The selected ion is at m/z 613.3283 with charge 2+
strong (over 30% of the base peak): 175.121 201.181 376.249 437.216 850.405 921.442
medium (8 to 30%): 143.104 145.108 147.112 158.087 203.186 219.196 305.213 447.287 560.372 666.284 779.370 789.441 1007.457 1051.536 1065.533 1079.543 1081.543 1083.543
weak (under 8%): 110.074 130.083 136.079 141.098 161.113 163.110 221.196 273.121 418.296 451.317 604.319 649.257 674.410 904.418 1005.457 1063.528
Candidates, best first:
  (+304.21)-AALNDFDR, probability 0.99
Elemental formula: C46[13C]7H84N15[15N]O17 | Calculated monoisotopic mass: 1224.6406 Da | Matched intensity: 45% | Neutral mass: 1224.642 Da | Order not fixed by the main ion series: F6-D7
Interpreted peaks: y1 (175.121), y3 (437.216), b1 (376.249), y7 (850.405), b5 (789.441), b2 (447.287), y6 (779.370), b7 (1051.536), tag ion (305.213), b3 (560.372), y5 (666.284), y2-NH3 (273.121), prec-H2O++ (604.319), b4 (674.410), y5-NH3 (649.257)

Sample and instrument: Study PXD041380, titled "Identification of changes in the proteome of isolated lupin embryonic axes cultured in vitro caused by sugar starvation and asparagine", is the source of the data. Species in the dataset: Lupinus albus and Lupinus mutabilis. Sample details: material: embryonic axes; time: 96 h in vitro culture; medium: Heller medium. The sample was digested using trypsin. Mass spectrometer: Q Exactive.